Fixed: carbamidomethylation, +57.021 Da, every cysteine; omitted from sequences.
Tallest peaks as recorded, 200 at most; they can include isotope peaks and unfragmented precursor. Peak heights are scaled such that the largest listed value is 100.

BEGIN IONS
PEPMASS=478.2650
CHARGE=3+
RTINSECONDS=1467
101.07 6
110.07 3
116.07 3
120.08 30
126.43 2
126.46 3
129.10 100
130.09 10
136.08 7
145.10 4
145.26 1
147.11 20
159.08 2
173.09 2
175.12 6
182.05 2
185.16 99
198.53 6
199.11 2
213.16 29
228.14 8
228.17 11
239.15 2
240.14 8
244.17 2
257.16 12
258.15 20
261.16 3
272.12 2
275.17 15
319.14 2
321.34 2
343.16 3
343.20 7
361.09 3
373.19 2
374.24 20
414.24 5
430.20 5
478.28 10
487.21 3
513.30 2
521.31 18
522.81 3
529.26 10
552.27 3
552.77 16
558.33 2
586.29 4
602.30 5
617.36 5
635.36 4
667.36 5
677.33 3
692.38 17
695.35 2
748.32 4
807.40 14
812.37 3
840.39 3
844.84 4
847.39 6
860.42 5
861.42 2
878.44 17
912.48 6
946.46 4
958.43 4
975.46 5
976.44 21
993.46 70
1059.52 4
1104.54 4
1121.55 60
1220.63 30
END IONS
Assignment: VLVKDADGNFVQK
How sure: 99%
Formula: C64H105N17O20
Calculated mass: 1431.7722 Da
Mass error: +0.7 ppm
Explained intensity: 83%
Cleavages seen: 12 of 12
Ion assignments: y1 147.11, y2 275.17, y3 374.24, y4 521.31, y4++ 261.16, y5 635.36, y6 692.38, y7 807.40, y8 878.44, y9 993.46, y10 1121.55, y11 1220.63, y12++ 667.36, b2 213.16, b9 912.48, y1-H2O 129.10, y1-NH3 130.09, y2-H2O 257.16, y2-NH3 258.15, y8-H2O 860.42, y9-H2O 975.46, y9-NH3 976.44, y10-NH3 1104.54, y10-H2O++ 552.27, y10-NH3++ 552.77, y11-NH3++ 602.30, a2 185.16, internal-VQ 228.14, internal-VK 228.17, internal-GNF 319.14, internal-VKD 343.20, internal-VKDA 414.24, internal-KDAD 430.20, imm. Q 101.07, imm. F 120.08, y8-H2O M+1 861.42

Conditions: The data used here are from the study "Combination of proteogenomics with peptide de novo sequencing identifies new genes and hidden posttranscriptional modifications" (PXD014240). Taxonomy: Sordaria macrospora. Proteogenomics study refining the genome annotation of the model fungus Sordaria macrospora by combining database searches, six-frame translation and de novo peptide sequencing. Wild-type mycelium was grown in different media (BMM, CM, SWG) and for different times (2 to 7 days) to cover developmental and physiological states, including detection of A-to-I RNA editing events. Sample details: strain: R19027 (wild type); genotype: wild type; genome: PRJNA391581; material: mycelium; time: 7 days; medium: BMM liquid medium; method: trypsin digestion, pH 8. Protein digestion was performed with trypsin.